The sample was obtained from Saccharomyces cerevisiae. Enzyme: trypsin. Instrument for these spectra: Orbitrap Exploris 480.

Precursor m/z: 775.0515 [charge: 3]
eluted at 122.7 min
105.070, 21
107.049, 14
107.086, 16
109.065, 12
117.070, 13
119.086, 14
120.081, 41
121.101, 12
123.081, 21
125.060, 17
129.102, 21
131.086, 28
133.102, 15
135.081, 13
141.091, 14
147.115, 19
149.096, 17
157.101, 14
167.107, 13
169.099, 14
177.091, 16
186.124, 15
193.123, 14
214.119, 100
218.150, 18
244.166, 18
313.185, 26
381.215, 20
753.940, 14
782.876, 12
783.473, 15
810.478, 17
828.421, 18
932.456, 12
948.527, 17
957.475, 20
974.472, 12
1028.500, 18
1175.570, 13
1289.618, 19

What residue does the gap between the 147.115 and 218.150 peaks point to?
The gap amounts to 71.035; the matching residue is alanine (A) at residue mass 71.037.

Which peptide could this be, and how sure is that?
VNVFLADM[Oxidation]KNFAEFNSVYAK
How sure: 99%

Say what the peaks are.
120.08 is immonium F | 129.10 is y(1)-H2O | 147.12 is y(1) | 186.12 is a(2) | 214.12 is b(2) | 218.15 is y(2) | 313.19 is b(3) | 381.22 is y(3) | 782.88 is y(13)^2 | 828.42 is y(7) | 932.46 is y(16)^2 | 957.48 is y(8) | 1028.50 is y(9) | 1175.57 is y(10) | 1289.62 is y(11)

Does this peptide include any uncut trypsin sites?
1: after K9.

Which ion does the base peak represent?
Ion b(2) is the peak at m/z 214.119: the first 2 residues (VN), charge 1+.

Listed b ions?
b2 and b3.

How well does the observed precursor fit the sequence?
Theory gives m/z 775.0524; the error is then -1.2 ppm.